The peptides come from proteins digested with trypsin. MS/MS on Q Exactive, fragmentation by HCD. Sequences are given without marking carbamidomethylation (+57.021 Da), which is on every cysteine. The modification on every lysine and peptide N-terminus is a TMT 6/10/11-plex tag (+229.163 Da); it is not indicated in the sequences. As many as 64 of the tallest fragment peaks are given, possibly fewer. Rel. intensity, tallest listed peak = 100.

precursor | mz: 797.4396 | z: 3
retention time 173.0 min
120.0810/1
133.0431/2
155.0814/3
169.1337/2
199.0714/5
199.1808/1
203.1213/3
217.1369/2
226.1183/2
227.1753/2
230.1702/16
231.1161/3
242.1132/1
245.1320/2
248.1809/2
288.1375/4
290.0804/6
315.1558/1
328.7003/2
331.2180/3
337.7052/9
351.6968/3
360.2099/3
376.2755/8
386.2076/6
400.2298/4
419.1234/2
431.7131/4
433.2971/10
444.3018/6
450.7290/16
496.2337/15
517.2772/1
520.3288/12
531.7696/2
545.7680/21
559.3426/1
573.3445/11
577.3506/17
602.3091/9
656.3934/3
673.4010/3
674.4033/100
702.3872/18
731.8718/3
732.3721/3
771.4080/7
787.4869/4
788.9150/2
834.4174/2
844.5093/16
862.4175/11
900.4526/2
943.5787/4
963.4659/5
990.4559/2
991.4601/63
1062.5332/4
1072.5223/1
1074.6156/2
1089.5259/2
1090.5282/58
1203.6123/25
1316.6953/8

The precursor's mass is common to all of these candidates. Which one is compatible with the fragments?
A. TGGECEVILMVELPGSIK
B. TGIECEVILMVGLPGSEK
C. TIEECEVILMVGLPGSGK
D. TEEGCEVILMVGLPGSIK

Candidate C, TIEECEVILMVGLPGSGK.

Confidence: 0.99
Labelled peaks:
y5: 674.40
b6: 991.46
b7: 1090.53
b8: 1203.61
b4: 702.39
y4: 577.35
y7: 844.51
intact tag: 230.17
y3: 520.33
b3: 573.34
b5: 862.42
y2: 433.30
y5++: 337.71
y1: 376.28
b9: 1316.70
internal EC: 290.08
b2: 444.30
a6: 963.47
y8: 943.58
y6: 787.49
a7: 1062.53
internal MVG: 288.14
internal MV-CO: 203.12
y5-H2O: 656.39
b1: 331.22
internal PG: 155.08
internal MV: 231.12
internal LM-CO: 217.14
internal LM: 245.13
y5-H2O++: 328.70
y9: 1074.62
internal IL: 227.18
imm C(cam): 133.04
a5: 834.42
internal EEC: 419.12
b7-H2O: 1072.52
y4-H2O: 559.34
internal IL-CO: 199.18
internal PGS: 242.11